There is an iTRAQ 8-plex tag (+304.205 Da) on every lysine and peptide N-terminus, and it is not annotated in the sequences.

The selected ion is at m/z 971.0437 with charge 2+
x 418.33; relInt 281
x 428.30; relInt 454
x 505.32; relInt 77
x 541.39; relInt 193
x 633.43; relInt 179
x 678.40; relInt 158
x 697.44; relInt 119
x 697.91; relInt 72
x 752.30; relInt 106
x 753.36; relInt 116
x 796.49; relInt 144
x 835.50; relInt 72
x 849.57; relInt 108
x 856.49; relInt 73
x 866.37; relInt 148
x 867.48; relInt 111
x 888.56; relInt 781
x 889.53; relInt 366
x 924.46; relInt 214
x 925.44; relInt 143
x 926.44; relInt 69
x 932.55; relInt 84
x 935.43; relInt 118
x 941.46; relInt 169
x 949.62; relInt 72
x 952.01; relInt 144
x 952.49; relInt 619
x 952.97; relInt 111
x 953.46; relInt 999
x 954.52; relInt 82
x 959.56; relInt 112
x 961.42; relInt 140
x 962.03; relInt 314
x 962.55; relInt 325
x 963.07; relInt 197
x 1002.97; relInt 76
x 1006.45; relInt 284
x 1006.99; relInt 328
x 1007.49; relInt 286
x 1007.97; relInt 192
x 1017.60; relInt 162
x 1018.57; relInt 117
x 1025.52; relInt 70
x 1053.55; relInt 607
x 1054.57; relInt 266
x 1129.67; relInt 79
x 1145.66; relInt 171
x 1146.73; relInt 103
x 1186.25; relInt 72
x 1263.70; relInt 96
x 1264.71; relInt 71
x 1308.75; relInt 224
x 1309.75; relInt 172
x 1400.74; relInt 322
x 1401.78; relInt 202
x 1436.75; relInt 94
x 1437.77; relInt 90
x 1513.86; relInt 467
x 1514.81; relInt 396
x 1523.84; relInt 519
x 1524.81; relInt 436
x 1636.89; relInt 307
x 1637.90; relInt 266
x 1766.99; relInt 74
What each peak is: y4 428.30; y5 541.39; y6 678.40; y8 888.56; y9 1017.60; y10 1145.66; y11 1308.75; y12 1436.75; y13 1523.84; b1 418.33; b2 505.32; b3 633.43; b4 796.49; b5 924.46; b6 1053.55; b8 1263.70; b9 1400.74; b10 1513.86; b13 1766.99; a6 1025.52; prec-18^2+ 962.03; y8 13C 889.53; b5 13C 925.44; y9 13C 1018.57; b6 13C 1054.57; y10 13C 1146.73; b8 13C 1264.71; y11 13C 1309.75; b9 13C 1401.78; y12 13C 1437.77; b10 13C 1514.81; y13 13C 1524.81
Best hit: LSQYQEPLHLPGVR
ID confidence: very high, 99%
Modified residues: only the fixed ones; Calculated mass: 1940.0786 Da; Precursor mass error: -3.0 ppm; Share of listed intensity explained: 57%; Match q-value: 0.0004; Protein's organism: Homo sapiens; Neutral mass: 1940.073 Da; Stretches of unproven order: P7-L8, P11-V13

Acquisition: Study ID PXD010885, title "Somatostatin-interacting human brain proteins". The sample was obtained from Homo sapiens. Sample details: material: brain frontal lobe extract; clinical group: non-dementia postmortem; extract: streptavidin affinity capture eluate with biotinylated somatostatin peptide baits; mixed baits: SST28, SST14, SST14Δ7–10 control. The digestion used trypsin. These are CID spectra acquired on Orbitrap Fusion ETD. Fragments were measured at unit resolution, so match them within 0.5 m/z.